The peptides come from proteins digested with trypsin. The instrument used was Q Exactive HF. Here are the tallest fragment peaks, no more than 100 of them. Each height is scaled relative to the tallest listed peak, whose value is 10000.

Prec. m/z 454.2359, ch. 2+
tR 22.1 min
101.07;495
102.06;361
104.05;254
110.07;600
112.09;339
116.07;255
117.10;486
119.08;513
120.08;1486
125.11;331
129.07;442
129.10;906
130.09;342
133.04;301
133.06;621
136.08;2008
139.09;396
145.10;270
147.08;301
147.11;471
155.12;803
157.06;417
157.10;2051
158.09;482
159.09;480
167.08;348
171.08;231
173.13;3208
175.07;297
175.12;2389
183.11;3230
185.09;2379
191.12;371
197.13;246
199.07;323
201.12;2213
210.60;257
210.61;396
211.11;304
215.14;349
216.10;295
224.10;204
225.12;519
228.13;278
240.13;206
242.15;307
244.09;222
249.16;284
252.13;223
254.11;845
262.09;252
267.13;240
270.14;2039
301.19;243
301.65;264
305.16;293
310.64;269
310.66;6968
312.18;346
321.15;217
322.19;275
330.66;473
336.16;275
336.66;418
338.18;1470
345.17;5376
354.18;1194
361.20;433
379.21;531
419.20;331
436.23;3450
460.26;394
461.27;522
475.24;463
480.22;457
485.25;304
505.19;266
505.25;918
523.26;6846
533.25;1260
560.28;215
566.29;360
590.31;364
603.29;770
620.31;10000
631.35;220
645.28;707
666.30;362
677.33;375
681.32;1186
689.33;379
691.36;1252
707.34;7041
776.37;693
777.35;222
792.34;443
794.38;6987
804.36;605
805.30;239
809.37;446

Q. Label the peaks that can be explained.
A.
175.12	y1
322.19	y2
379.21	y3
436.23	y4
523.26	y5
620.31	y6
310.66	y6^2
707.34	y7
354.18	y7^2
794.38	y8
201.12	b2
158.09	y1-NH3
305.16	y2-NH3
361.20	y3-H2O
419.20	y4-NH3
505.25	y5-H2O
603.29	y6-NH3
301.65	y6-H2O^2
689.33	y7-H2O
345.17	y7-H2O^2
776.37	y8-H2O
777.35	y8-NH3
183.11	b2-H2O
270.14	b3-H2O
173.13	a2
147.08	internal SS-CO
157.06	internal SS-H2O
157.10	internal SP-CO
167.08	internal SP-H2O
175.07	internal SS
185.09	internal SP
112.09	imm(R-NH3)
120.08	imm(F)

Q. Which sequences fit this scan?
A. LSSPSGGFR (0.99)

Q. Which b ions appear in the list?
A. b2.